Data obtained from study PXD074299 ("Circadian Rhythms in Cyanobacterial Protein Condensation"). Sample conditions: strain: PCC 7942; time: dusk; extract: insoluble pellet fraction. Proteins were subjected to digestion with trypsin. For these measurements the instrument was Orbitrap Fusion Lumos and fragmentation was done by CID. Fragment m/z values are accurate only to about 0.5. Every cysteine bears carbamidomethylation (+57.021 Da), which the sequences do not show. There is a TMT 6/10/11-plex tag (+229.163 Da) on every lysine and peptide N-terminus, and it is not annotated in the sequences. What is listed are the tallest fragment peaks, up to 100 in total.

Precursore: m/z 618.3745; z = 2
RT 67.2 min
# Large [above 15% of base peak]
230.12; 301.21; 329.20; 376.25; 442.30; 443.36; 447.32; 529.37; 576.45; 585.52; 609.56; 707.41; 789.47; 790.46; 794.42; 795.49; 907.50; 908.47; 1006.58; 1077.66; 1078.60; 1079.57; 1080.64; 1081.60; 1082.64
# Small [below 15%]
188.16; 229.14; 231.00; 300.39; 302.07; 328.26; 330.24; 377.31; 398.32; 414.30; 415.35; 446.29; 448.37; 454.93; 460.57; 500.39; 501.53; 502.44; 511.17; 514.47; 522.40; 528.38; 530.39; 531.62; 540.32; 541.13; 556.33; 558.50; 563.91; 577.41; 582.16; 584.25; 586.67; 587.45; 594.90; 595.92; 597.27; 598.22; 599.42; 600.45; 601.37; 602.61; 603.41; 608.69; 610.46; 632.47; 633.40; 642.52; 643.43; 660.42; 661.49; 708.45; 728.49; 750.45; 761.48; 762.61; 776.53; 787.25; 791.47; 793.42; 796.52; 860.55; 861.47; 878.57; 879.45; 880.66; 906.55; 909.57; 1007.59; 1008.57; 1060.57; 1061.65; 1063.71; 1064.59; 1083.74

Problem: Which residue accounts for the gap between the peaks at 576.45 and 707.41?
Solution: Observed difference: 130.96. Matching residue: methionine (M). Residue mass: 131.04.

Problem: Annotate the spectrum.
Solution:
  376.25 y1
  447.32 y2
  576.45 y3
  707.41 y4
  794.42 y5
  907.50 y6
  329.20 b1
  442.30 b2
  529.37 b3
  660.42 b4
  789.47 b5
  860.55 b6
  642.52 b4-H2O
  301.21 a1
  414.30 a2
  761.48 a5
  609.56 parent-H2O++
  377.31 y1 13C
  443.36 b2 13C
  448.37 y2 13C
  530.39 b3 13C
  577.41 y3 13C
  661.49 b4 13C
  708.45 y4 13C
  790.46 b5 13C
  795.49 y5 13C
  861.47 b6 13C
  908.47 y6 13C

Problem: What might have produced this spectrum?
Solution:
- VLSMEAK (prob. 99%)

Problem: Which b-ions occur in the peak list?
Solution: b1, b2, b3, b4, b5 and b6.